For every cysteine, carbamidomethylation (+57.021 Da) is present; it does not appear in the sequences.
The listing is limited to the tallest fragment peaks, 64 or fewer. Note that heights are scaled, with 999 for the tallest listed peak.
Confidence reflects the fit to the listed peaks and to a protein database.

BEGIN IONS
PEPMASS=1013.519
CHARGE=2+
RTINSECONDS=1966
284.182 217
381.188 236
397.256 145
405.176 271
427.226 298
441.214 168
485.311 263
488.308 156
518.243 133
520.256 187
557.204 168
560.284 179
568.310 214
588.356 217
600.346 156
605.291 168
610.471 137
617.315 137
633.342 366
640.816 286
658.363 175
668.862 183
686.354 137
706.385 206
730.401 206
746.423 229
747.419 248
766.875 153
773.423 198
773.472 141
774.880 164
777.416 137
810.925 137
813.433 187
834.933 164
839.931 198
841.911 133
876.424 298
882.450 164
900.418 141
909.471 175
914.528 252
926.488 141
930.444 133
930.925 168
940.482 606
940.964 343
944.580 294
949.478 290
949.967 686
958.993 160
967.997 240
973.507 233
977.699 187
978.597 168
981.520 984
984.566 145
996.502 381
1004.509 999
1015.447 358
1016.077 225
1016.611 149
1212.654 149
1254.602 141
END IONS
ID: KHDHVIANMAYLLNMQK
Confidence: 0.99
Chemical formula: C89H144N26O24S2; Share of listed intensity explained: 27%; Backbone bonds with an ion: 10 of 16; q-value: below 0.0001; Observed mass: 2025.023 Da
Assigned peaks: 381.188 b3, 518.243 b4, 520.256 y4, 617.315 b5, 633.342 y5, 640.816 b11^2, 730.401 b6, 746.423 y6, 810.925 b14^2, 940.482 b16^2, 940.964 y16-NH3^2, 949.478 y16^2, 1004.509 prec-H2O^2

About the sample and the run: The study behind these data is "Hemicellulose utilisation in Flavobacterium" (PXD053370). The origin of the sample is Flavobacterium sp. F52. Sample details: strain: DSM2064 (UW101); material: whole cells; medium: minimal A medium with glucose. The digesting enzyme was trypsin. The measurements were made on Orbitrap Fusion.